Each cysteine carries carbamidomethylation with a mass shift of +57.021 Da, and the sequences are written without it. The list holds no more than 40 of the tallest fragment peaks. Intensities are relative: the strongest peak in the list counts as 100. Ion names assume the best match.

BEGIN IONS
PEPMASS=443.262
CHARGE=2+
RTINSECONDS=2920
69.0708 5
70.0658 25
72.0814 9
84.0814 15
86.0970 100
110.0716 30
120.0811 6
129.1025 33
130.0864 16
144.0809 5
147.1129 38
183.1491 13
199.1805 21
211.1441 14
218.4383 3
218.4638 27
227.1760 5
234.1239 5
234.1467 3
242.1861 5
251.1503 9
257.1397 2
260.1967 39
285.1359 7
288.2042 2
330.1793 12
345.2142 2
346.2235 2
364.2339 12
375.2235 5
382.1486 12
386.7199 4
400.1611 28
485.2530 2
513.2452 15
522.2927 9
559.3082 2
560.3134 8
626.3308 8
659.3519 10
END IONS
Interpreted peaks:
Imm-K-NH3 84.0814
Imm-L/I 86.0970
Imm-H 110.0716
Imm-F 120.0811
y1-H2O 129.1025
y1-NH3 130.0864
y1 147.1129
a2 199.1805
b2 227.1760
y2-H2O 242.1861
int LH 251.1503
int HF-CO 257.1397
y2 260.1967
int HF 285.1359
y5^2 330.1793
b3-H2O 346.2235
b3 364.2339
y3 375.2235
y6^2 386.7199
int HFD 400.1611
int LHFD 513.2452
y4 522.2927
b5 626.3308
y5 659.3519
Best hit: ILHFDIK (firm, 99%)
Formula: C43H68N10O10 | Share of listed intensity explained: 76% | Source protein: GH05102p (CT10168, Q9VR44) | Protein's organism: Drosophila melanogaster | Observed mass: 884.509 Da | Stretches of unproven order: none

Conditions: Sample: Drosophila melanogaster. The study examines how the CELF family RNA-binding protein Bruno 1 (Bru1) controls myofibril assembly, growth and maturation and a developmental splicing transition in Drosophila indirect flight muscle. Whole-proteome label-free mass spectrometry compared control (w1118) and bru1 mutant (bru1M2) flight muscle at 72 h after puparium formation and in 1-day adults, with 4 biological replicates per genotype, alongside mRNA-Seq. Recorded for this sample: material: flight muscle. enzyme=trypsin. Spectra were recorded on Q Exactive HF using HCD fragmentation.